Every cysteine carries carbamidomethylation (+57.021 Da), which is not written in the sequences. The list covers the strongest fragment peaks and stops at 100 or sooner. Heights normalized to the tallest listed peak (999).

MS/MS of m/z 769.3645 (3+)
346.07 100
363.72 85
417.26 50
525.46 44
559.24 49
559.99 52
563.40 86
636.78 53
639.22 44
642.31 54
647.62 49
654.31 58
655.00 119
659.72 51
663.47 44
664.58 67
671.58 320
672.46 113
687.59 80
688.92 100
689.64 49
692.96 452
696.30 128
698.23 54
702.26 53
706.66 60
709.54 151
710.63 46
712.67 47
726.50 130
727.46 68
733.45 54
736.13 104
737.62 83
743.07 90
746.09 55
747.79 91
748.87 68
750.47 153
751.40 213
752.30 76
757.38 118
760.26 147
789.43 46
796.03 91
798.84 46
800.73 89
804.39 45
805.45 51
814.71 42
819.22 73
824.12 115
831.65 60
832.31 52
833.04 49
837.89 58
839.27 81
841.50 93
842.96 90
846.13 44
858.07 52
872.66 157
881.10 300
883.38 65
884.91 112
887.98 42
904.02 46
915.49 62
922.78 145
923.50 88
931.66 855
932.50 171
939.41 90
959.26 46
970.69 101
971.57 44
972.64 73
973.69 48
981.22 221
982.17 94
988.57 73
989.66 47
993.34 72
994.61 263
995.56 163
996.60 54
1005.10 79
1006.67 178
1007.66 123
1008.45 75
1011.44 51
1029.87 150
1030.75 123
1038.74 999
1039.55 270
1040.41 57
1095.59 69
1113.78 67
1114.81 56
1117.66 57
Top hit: TEDVTNTKGNEFEDYFLKR, near certain
Theoretical neutral mass: 2305.0863 Da
Precursor mass error: -6.3 ppm
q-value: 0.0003
Source protein: RNA helicase (CHLRE_04g223850v5, A8IT25)
Protein positions: 22-40
Organism: Chlamydomonas reinhardtii
Marked peaks: y4+ (563.40), y5+ (726.50), y5++ (363.72), y6+ (841.50), y7+ (970.69), y8+ (1117.66), y11++ (709.54), y13++ (824.12), y14++ (881.10), y15++ (931.66), y16++ (981.22), y17++ (1038.74), y17+++ (692.96), b3+ (346.07), b6-H2O+ (642.31), y5+ iso1 (727.46), y7+ iso1 (971.57)

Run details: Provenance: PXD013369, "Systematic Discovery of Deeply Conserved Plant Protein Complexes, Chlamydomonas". Sample: Chlamydomonas reinhardtii. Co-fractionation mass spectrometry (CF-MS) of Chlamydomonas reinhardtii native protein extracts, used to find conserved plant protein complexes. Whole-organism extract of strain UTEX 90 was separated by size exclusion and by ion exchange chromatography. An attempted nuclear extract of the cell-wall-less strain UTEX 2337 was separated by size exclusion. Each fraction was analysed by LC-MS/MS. Sample conditions: run type: fraction series; strain: UTEX 2337 (cell wall-less); material: whole cells; extract: nuclear extract (CelLytic PN kit); method: size exclusion fractionation (BioSep-SEC-s4000), Orbitrap Fusion; fraction: 34. The protein sample was treated with trypsin for digestion. Fragments were measured at unit resolution, so match them within 0.5 m/z.